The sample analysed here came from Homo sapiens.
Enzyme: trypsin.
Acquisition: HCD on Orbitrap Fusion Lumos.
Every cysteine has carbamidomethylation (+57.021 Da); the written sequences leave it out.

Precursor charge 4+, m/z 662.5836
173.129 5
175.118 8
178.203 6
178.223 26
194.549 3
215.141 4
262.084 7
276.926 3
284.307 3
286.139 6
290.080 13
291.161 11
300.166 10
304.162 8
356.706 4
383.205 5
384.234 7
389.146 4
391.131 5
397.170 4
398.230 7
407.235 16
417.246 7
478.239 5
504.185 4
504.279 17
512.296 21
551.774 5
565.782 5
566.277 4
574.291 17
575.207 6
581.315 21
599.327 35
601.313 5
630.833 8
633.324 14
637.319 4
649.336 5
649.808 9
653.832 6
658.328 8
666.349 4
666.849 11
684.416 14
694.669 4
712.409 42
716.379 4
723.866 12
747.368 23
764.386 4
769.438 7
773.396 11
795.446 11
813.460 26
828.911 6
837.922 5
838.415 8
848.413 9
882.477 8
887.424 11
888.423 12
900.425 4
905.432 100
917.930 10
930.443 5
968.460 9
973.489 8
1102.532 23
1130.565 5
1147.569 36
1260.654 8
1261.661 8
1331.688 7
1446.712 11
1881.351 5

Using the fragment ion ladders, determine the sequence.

The precursor sits at m/z 662.5836 with charge 4+, so the neutral mass is 2646.305 Da.

y series read C-terminus first; origin at water plus a proton (19.018):
y1 175.118: +156.100 = R
y2 304.162: +129.044 = E
y3 417.246: +113.084 = L/I
y4 504.279: +87.033 = S
y5 633.324: +129.045 = E
y6 747.368: +114.044 = N
y7 848.413: +101.045 = T
y8 905.432: +57.019 = G
y? 1147.569: +242.137 = a gap, perhaps E + L/I, or K + N
y? 1260.654: +113.085 = L/I
y? 1331.688: +71.034 = A
y? 1446.712: +115.024 = D
How far from the last y ion to MH+? 1200.60 = residues left unassigned

b ladder, starting at 1.007 for a proton, read from the N-terminus:
b? 384.234: +383.227 = residues left unassigned
b? 512.296: +128.062 = Q
b? 599.327: +87.031 = S
b? 712.409: +113.082 = L/I
b? 813.460: +101.051 = T
b? 973.489: +160.029 = C(+57.02)
b? 1102.532: +129.043 = E

The complement of y 1446.712 lies 99.08 from b 1102.532: V

These singly charged ions give only part of the sequence: (383.227 Da)QSLTCEVDAL(242.137 Da)GTNESLER. Mass does not tell L from I, so L stands for either.

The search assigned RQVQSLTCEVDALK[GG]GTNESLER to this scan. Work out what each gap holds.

RQV accounts for the 383.227 gap (calc. 383.228).
K[GG] accounts for the 242.137 gap (calc. 242.138).
The whole peptide comes to 2646.303 Da, against 2646.305 measured.

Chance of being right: 99%
Explained peaks:
175.118,y1
304.162,y2
417.246,y3
504.279,y4
633.324,y5
747.368,y6
848.413,y7
905.432,y8
1147.569,y9
574.291,y9(2+)
1260.654,y10
630.833,y10(2+)
1331.688,y11
666.349,y11(2+)
1446.712,y12
723.866,y12(2+)
773.396,y13(2+)
837.922,y14(2+)
917.930,y15(2+)
968.460,y16(2+)
384.234,b3
512.296,b4
599.327,b5
300.166,b5(2+)
712.409,b6
356.706,b6(2+)
813.460,b7
407.235,b7(2+)
973.489,b8
1102.532,b9
551.774,b9(2+)
601.313,b10(2+)
887.424,y8-H2O
565.782,y9-NH3(2+)
764.386,y13-H2O(2+)
828.911,y14-H2O(2+)
581.315,b5-H2O
291.161,b5-H2O(2+)
795.446,b7-H2O
398.230,b7-H2O(2+)
478.239,b8-H2O(2+)
649.808,b11-H2O(2+)
684.416,a6
658.328,precursor-NH3(4+)
215.141,int. LT
262.084,int. TC
286.139,int. VDA
290.080,int. CE
389.146,int. CEV
391.131,int. TCE
888.423,y8-H2O isotope
1261.661,y10 isotope